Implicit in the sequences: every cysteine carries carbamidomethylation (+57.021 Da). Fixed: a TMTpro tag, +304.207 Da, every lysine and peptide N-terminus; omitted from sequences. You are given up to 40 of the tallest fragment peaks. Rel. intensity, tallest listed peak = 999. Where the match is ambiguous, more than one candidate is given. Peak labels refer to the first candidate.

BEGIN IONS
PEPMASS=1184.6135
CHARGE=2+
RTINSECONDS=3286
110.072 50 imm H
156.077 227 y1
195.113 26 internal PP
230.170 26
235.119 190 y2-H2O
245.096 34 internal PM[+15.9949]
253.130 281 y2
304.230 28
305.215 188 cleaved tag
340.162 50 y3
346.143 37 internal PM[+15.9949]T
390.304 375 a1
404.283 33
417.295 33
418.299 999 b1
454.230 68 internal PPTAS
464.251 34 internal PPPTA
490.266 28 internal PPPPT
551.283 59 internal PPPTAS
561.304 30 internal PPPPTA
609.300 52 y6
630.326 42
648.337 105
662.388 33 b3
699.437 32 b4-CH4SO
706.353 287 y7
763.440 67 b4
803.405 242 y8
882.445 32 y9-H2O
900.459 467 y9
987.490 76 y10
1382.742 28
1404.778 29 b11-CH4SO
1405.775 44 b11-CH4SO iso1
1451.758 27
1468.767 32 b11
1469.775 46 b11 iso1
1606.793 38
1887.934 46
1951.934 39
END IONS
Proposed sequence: IPM[+15.9949]TPTSSFVSPPPPTASPH [near certain]
Molecular formula: C101[13C]7H167N23[15N]2O32S
Explained intensity: 90%
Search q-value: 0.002
Neutral mass: 2367.212 Da
Specificity: one end was not made by the enzyme

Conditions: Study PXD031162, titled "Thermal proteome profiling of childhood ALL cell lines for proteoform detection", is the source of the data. The specimen is from Homo sapiens. Sample conditions: material: cells; health: childhood B cell precursor acute lymphoblastic leukemia; extract: soluble protein after heat treatment; fraction: 55. Digestion protease: trypsin. The fragmentation method was HCD, and the measurements were made on Q Exactive HF.